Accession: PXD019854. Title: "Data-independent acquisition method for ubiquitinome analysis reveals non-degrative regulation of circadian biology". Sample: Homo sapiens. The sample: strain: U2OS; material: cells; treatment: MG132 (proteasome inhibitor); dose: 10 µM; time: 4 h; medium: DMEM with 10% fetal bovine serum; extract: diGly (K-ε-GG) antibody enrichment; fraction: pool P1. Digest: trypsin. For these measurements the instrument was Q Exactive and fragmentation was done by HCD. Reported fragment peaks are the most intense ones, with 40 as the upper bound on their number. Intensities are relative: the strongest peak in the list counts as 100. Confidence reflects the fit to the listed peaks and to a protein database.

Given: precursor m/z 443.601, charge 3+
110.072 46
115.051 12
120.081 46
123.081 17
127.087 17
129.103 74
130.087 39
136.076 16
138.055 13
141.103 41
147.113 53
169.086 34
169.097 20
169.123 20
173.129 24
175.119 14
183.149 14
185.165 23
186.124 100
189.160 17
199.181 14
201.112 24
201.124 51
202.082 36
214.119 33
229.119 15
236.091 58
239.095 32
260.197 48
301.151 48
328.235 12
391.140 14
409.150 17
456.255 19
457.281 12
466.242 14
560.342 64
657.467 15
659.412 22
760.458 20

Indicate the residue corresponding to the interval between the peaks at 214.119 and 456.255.
The distance between the peaks is 242.136, which fits the residue mass of lysine (K) with a diglycine remnant of ubiquitin, 242.138.

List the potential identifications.
* NVK(gg)LTVSNVLK [0.99]

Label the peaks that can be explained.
[(186.124, "a2"), (129.103, "y1-H2O"), (560.342, "y5"), (147.113, "y1"), (260.197, "y2"), (301.151, "internal VSN"), (130.087, "y1-NH3"), (214.119, "b2"), (659.412, "y6"), (760.458, "y7"), (456.255, "b3"), (457.281, "internal K(gg)LT")]

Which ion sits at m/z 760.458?
m/z 760.458, ion y7, the last 7 residues (TVSNVLK), charge 1+.

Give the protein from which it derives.
Transferrin receptor protein 1 (TFRC, P02786), residues 372 to 382.

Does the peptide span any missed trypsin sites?
No site was missed.

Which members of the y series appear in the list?
y1, y2, y5, y6 and y7.